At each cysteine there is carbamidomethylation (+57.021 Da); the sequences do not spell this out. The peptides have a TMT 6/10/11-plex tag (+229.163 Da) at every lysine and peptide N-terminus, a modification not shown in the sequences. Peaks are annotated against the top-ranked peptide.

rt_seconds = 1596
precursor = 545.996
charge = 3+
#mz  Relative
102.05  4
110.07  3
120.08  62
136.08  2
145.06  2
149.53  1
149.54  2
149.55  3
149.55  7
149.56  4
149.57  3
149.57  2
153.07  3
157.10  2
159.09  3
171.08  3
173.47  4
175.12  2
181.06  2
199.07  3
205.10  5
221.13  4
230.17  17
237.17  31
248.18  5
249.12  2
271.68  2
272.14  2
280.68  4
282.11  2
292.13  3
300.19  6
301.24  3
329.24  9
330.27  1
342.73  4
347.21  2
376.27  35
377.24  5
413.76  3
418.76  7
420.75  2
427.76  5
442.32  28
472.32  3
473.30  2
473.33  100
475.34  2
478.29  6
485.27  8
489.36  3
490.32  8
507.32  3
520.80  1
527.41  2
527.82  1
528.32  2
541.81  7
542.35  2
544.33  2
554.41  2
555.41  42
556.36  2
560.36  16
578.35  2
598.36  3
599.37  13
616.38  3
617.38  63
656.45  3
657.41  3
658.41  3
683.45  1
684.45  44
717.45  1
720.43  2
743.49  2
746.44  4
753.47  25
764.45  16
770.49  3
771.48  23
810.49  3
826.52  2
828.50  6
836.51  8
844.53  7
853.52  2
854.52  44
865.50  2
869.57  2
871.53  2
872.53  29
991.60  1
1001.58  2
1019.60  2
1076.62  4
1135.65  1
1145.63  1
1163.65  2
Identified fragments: 376.27: y1 +K, 473.33: y2 +P, 237.17: y2 2+, 560.36: y3 +S, 280.68: y3 2+, 617.38: y4 +G, 764.45: y5 +F, 865.50: y6 +T, 329.24: b1 +V, 442.32: b2 +L, 555.41: b3 +I, 684.45: b4 +E, 771.48: b5 +S, 872.53: b6 +T, 1019.60: b7 +F, 1076.62: b8 +G, 1163.65: b9 +S, 542.35: y3-H2O, 271.68: y3-H2O 2+, 599.37: y4-H2O, 300.19: y4-H2O 2+, 746.44: y5-H2O, 753.47: b5-H2O, 854.52: b6-H2O, 1001.58: b7-H2O, 1145.63: b9-H2O, 301.24: a1, 527.41: a3, 656.45: a4, 743.49: a5, 844.53: a6, 991.60: a7, 1135.65: a9, 145.06: int GS, 205.10: int FG, 221.13: int TF-CO, 249.12: int TF, 292.13: int FGS, 102.05: imm E, 120.08: imm F, 230.17: intact tag
Likeliest peptide: VLIESTFGSPK
Chance of being right: 99%
Matched intensity: 78%; Backbone bonds with an ion: 10 of 10; From protein: Mitochondrial heat shock protein 60-like protein (CTHT_0006080, G0RYB3); Taxon: Chaetomium thermophilum; Peptide ends: one end was not made by the enzyme; Residues whose order the peaks leave open: none

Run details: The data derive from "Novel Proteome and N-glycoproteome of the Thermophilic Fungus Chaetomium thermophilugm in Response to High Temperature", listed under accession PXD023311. Origin (species): Thermochaetoides thermophila. Conditions of this sample: strain: CGMCC 3.17990; material: mycelium; medium: CCM medium; time: 3 days growth; temperature: 30, 50 and 55 °C mixed in one TMT set; fraction: 1. The digestion used trypsin. Fragmentation by HCD; spectra measured on Q Exactive Plus.